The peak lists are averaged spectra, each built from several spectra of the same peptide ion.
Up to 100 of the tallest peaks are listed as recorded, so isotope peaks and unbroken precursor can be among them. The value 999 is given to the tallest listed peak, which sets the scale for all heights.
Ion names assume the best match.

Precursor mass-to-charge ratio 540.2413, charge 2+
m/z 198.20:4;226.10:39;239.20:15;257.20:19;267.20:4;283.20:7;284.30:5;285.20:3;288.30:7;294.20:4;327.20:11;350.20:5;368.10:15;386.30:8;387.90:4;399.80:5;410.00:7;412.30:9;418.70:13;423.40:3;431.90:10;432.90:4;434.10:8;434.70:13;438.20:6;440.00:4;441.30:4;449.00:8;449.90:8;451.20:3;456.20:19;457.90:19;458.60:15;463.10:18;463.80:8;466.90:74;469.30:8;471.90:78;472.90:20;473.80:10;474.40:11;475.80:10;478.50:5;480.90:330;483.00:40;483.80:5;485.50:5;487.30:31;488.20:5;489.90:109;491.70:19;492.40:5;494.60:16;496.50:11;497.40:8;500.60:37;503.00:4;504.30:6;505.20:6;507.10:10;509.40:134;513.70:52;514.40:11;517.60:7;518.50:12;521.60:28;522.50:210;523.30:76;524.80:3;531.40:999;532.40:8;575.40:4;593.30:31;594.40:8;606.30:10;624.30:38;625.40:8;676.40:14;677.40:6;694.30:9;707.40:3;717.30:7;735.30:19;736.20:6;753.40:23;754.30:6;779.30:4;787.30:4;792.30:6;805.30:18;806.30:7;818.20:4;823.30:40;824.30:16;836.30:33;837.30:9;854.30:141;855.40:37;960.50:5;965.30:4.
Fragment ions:
* 487.30 = y(4)
* 624.30 = y(5)
* 753.40 = y(6)
* 854.30 = y(7)
* 226.10 = b(2)
* 593.30 = b(5)
* 823.30 = b(7)
* 480.90 = b(8)++
* 836.30 = y(7)-H2O
* 531.40 = precursor-H2O++
* 488.20 = y(4) isotope
* 594.40 = b(5) isotope
* 625.40 = y(5) isotope
* 754.30 = y(6) isotope
* 824.30 = b(7) isotope
* 837.30 = y(7)-H2O isotope
* 855.40 = y(7) isotope
Proposed sequence: PQTEHTEHT
Assignment confidence: 99%
Modifications: none
Elemental formula: C44H66N14O18
Cleavages seen: 6 of 8
Protein: Carboxylesterase 1C (Ces1c, P10959)

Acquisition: The specimen is from Rattus norvegicus. The spectra were recorded with CID fragmentation. Fragment masses are of low resolution, good to about 0.5 m/z.